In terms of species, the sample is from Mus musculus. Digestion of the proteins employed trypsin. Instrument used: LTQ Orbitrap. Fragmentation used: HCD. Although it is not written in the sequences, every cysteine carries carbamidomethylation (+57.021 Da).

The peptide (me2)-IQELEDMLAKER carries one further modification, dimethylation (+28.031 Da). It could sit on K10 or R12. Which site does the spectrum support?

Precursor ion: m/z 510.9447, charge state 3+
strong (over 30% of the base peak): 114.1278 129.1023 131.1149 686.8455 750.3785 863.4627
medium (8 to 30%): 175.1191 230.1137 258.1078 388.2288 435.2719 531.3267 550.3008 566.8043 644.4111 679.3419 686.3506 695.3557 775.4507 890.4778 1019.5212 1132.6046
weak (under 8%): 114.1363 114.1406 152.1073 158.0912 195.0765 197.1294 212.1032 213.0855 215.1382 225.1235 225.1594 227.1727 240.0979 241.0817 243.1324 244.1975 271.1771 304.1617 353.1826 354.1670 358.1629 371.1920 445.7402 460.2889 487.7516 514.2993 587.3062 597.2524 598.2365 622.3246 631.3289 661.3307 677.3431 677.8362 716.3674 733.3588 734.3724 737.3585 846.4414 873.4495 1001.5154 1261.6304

Supporting ion data: y1 at 175.1191 and y2 at 304.1617. Fit: K10, not R12. Result: site K10, (me2)-IQELEDMLAK(me2)ER.

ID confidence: highly likely
Assigned peaks:
* 175.1191 = y1
* 304.1617 = y2
* 460.2889 = y3
* 531.3267 = y4
* 644.4111 = y5
* 775.4507 = y6
* 388.2288 = y6(2+)
* 890.4778 = y7
* 445.7402 = y7(2+)
* 1019.5212 = y8
* 1132.6046 = y9
* 566.8043 = y9(2+)
* 631.3289 = y10(2+)
* 695.3557 = y11(2+)
* 158.0912 = y1-NH3
* 514.2993 = y4-NH3
* 873.4495 = y7-NH3
* 1001.5154 = y8-H2O
* 622.3246 = y10-H2O(2+)
* 686.3506 = y11-H2O(2+)
* 686.8455 = y11-NH3(2+)
* 114.1278 = a1
* 215.1382 = internal-EL-CO
* 225.1235 = internal-EL-H2O
* 230.1137 = internal-QE-CO
* 240.0979 = internal-QE-H2O
* 243.1324 = internal-EL
* 258.1078 = internal-QE
* 353.1826 = internal-QEL-H2O
* 358.1629 = internal-LED
* 371.1920 = internal-QEL